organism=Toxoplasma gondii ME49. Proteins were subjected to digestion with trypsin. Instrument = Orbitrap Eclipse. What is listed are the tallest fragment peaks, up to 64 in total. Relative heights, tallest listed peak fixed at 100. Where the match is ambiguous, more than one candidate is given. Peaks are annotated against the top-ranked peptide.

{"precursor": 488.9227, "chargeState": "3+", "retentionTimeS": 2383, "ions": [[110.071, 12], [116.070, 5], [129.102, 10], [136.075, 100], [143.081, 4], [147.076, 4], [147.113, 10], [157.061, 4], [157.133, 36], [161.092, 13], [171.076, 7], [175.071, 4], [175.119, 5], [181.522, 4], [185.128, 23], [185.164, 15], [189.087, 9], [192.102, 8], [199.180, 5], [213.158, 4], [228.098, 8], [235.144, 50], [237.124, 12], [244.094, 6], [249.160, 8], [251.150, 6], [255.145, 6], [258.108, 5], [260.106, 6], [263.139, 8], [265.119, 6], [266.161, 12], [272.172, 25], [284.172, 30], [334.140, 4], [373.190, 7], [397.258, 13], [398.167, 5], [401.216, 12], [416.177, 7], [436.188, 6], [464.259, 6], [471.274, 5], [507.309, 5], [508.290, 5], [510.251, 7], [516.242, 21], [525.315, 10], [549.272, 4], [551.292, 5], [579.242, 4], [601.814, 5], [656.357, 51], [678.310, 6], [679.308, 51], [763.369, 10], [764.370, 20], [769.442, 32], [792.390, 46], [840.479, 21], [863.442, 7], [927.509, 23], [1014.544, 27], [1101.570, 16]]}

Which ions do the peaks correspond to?
imm H = 110.071, y(1)-H2O+ = 129.102, imm Y = 136.075, int SS-CO = 147.076, y(1)+ = 147.113, int SS-H2O = 157.061, int TS-CO = 161.092, int TS-H2O = 171.076, int SS = 175.071, int TS = 189.087, a(2)+ = 235.144, int YT-CO = 237.124, int IH = 251.150, int MQ = 260.106, b(2)+ = 263.139, int YT = 265.119, y(2)-H2O+ = 266.161, y(2)+ = 284.172, int IMQ = 373.190, y(3)+ = 397.258, y(8)++ = 464.259, y(4)-H2O+ = 507.309, y(4)-NH3+ = 508.290, int MQIH = 510.251, y(4)+ = 525.315, y(10)++ = 551.292, y(11)++ = 601.814, y(5)+ = 656.357, b(7)-H2O+ = 678.310, y(6)+ = 769.442, y(7)+ = 840.479, y(8)+ = 927.509, y(9)+ = 1014.544, y(10)+ = 1101.570

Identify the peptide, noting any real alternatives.
- VYTSSSAIMQIHK: very strong, 99%
Probable co-eluting peptide: ALLYDEPR, charge 2, m/z 488.76; its peaks: y(1)+ = 175.119, b(2)+ = 185.128, y(2)+ = 272.172, y(3)+ = 401.216, y(4)+ = 516.242, y(5)+ = 679.308, y(6)+ = 792.390